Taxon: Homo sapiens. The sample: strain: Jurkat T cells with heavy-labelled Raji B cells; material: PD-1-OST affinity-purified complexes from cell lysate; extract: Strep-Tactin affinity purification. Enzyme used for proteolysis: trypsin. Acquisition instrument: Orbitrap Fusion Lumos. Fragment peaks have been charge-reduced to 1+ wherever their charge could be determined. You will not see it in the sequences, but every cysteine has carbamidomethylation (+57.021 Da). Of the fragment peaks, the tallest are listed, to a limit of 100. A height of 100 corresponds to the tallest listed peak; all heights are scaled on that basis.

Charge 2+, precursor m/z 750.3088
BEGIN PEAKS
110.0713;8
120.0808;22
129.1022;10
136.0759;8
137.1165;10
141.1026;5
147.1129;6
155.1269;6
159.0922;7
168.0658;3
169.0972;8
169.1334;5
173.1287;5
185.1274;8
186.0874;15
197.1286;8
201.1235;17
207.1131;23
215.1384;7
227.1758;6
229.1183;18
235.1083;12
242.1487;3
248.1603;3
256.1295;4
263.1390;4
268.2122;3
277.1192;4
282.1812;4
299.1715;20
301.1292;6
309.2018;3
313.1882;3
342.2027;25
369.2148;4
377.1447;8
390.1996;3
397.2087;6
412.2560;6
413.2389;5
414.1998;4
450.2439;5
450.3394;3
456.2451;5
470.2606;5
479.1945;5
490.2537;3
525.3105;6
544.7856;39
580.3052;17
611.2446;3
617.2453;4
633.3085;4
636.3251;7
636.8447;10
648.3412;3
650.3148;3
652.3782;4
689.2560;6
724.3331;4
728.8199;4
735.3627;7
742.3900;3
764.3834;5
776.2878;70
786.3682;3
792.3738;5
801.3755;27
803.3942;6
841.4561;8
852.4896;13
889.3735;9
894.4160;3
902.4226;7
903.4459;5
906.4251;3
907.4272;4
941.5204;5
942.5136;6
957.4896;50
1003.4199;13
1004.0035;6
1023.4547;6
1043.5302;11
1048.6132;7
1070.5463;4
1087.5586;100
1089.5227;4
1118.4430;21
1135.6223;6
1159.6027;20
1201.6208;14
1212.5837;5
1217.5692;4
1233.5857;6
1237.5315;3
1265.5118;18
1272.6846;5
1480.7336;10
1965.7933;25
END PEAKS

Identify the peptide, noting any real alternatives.
SFFDNISCDDNR[+10.0083] 0.99

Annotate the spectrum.
120.0808: imm F; 185.1274: y1; 207.1131: a2; 235.1083: b2; 299.1715: y2; 377.1447: int. FDN; 414.1998: y3; 479.1945: b4-H2O; 611.2446: b5; 689.2560: y5; 724.3331: b6; 776.2878: y6; 889.3735: y7; 1003.4199: y8; 1118.4430: y9; 1265.5118: y10

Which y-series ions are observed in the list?
y1, y2, y3, y5, y6, y7, y8, y9 and y10.

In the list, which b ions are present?
b2, b5 and b6.